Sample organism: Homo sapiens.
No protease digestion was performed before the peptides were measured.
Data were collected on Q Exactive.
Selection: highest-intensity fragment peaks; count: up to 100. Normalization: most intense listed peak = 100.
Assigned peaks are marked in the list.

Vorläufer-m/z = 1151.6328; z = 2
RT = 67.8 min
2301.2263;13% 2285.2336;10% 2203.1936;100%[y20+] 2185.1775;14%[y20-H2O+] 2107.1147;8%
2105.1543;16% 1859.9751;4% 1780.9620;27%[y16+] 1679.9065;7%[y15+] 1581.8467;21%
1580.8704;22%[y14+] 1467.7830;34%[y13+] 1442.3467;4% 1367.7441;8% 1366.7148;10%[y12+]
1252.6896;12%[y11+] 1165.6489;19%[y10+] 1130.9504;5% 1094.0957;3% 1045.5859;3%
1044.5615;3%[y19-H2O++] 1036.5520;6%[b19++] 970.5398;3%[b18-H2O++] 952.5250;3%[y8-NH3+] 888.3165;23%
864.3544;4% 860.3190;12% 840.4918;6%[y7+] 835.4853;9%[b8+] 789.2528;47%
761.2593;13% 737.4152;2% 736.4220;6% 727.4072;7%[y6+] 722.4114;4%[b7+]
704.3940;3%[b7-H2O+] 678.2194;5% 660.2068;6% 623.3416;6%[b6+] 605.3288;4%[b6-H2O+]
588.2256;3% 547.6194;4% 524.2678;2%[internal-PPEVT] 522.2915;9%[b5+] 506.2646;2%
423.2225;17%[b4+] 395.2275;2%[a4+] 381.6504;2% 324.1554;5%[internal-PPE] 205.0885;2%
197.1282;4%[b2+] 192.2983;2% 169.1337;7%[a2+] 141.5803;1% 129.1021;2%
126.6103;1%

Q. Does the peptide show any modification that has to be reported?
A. No modifications to list.

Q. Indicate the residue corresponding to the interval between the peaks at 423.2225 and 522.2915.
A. A difference of 99.0690 is observed; it matches valine (V), residue mass 99.0684.

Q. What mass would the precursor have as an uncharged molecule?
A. It is 2301.251 Da, since (m/z − 1.00728) × 2 gives that value.

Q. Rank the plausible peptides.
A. VPPEVTVLTNSPVELREPNVL - confident

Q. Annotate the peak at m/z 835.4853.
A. Peak m/z 835.4853 -> b8+: the first 8 residues (VPPEVTVL), charge 1+.

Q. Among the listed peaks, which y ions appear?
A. y6, y7, y10, y11, y12, y13, y14, y15, y16 and y20.

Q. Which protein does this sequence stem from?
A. HLA class II histocompatibility antigen, DR alpha chain (HLA-DRA, P01903), residues 110 to 130.

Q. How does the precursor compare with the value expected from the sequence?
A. Expected m/z 1151.6363; deviation -3.0 ppm.